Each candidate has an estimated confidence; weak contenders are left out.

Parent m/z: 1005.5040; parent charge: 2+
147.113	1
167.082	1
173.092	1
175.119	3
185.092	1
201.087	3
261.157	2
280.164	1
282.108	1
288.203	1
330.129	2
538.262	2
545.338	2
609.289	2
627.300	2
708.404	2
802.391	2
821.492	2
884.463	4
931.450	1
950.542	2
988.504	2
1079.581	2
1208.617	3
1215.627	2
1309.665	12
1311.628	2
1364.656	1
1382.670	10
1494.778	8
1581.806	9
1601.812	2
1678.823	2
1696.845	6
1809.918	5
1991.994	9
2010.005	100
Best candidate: AEIDSGKTEEELYSAVLR, secure, 99%
Modified residues: none; Calculated monoisotopic mass: 2008.9953 Da; Explained intensity: 78%; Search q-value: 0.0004; Source protein: LsmAD domain-containing protein (NEMVEDRAFT_v1g243962, A7SAG3); Protein positions: 278-295; Taxon: Nematostella vectensis
Identified fragments:
147.113	1 none
167.082	1 none
173.092	1 a2
175.119	3 y1
185.092	1 none
201.087	3 b2
261.157	2 none
280.164	1 none
282.108	1 none
288.203	1 y2
330.129	2 none
538.262	2 none
545.338	2 y5
609.289	2 none
627.300	2 none
708.404	2 y6
802.391	2 b8
821.492	2 y7
884.463	4 none
931.450	1 b9
950.542	2 y8
988.504	2 none
1079.581	2 y9
1208.617	3 y10
1215.627	2 none
1309.665	12 y11
1311.628	2 none
1364.656	1 none
1382.670	10 none
1494.778	8 y13
1581.806	9 y14
1601.812	2 none
1678.823	2 y15-H2O
1696.845	6 y15
1809.918	5 y16
1991.994	9 none
2010.005	100 parent

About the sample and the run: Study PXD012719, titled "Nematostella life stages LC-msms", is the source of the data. Species of origin: Nematostella vectensis. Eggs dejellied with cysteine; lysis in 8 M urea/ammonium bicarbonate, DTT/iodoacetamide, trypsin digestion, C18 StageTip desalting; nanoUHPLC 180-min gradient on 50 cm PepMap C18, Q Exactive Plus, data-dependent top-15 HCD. enzyme=trypsin. Multiply charged fragments may be listed at their singly charged m/z, since the data were charge-deconvoluted.